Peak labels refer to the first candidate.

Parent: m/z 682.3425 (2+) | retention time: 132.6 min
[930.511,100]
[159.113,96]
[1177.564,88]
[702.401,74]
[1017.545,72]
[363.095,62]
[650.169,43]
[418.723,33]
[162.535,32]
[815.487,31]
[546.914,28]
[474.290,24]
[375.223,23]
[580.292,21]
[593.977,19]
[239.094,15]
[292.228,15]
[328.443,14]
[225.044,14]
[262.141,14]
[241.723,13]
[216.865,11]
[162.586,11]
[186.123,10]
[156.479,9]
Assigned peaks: y_2 at 262.141 | y_3 at 375.223 | y_4 at 474.290 | y_6 at 702.401 | y_7 at 815.487 | y_8 at 930.511 | y_9 at 1017.545 | y_10 at 1177.564 | a_2 at 159.113 | internal C(cam)SD at 363.095
Hits:
1. SVC(cam)SDILDVLDK	99%
Formula: C57H98N14O22S; Theoretical neutral mass: 1362.6701 Da; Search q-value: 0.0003

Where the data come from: The sample analysed here came from Carassius carassius. Experimental condition: material: brain; extract: phosphopeptides (TiO2 enrichment). Digested with trypsin. The instrument was Q Exactive.